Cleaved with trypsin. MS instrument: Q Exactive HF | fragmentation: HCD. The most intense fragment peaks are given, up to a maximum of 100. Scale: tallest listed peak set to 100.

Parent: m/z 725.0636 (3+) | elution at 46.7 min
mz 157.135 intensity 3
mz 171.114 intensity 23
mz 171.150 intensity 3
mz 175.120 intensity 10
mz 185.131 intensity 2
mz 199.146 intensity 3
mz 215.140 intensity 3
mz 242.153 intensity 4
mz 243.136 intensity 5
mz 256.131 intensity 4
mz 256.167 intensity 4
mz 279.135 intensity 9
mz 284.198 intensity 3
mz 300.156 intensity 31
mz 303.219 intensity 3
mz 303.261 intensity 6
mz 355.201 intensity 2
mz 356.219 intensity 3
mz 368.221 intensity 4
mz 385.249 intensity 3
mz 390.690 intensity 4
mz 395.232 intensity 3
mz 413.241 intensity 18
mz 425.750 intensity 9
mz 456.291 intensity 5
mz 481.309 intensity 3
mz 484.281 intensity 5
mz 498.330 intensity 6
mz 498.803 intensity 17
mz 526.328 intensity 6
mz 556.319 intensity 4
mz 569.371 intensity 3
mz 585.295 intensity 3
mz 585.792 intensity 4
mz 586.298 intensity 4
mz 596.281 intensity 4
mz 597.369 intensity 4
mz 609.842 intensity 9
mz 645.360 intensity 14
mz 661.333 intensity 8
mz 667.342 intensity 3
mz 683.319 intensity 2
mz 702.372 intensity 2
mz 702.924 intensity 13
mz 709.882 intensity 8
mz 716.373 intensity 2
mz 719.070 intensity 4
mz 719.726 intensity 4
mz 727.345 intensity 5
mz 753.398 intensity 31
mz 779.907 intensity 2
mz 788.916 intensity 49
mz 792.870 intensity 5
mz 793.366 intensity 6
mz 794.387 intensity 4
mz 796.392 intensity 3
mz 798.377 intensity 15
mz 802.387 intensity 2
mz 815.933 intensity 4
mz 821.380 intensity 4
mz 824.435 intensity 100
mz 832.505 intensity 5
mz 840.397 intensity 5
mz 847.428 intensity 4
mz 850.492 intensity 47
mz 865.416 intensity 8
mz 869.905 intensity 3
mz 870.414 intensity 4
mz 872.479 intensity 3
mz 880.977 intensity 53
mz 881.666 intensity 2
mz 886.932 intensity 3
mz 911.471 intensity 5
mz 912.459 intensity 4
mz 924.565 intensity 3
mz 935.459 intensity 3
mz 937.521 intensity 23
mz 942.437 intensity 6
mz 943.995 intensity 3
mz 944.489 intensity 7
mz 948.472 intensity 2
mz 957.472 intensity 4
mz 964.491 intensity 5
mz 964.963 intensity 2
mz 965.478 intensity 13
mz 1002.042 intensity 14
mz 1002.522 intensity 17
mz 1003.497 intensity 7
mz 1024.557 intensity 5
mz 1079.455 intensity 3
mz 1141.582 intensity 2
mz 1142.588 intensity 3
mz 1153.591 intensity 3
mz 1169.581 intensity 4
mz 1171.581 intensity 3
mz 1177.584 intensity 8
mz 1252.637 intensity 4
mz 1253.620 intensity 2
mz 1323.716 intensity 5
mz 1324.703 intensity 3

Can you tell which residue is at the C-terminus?
R (arginine).

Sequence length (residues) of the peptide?
It has 21 residues.

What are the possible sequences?
GLELLAASEAPRDPPGQAKPR (prob. 0.99)

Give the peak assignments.
* 824.44 = y16^2+
* 880.98 = y17^2+
* 788.92 = y15^2+
* 850.49 = y8
* 753.40 = y14^2+
* 300.16 = b3
* 171.11 = b2
* 937.52 = y18^2+
* 413.24 = b4
* 1002.04 = y19^2+
* 645.36 = y12^2+
* 175.12 = y1
* 609.84 = y11^2+
* 425.75 = y8^2+
* 709.88 = y13^2+
* 498.33 = a5
* 526.33 = b5
* 243.14 = internal-LE
* 597.37 = b6
* 256.17 = internal-LAA
* 356.22 = internal-LEL
* 215.14 = internal-LE-28
* 385.25 = a4
* 395.23 = b4-18
* 569.37 = a6
* 157.14 = internal-LA-28
* 185.13 = internal-LA
* 779.91 = y15-18^2+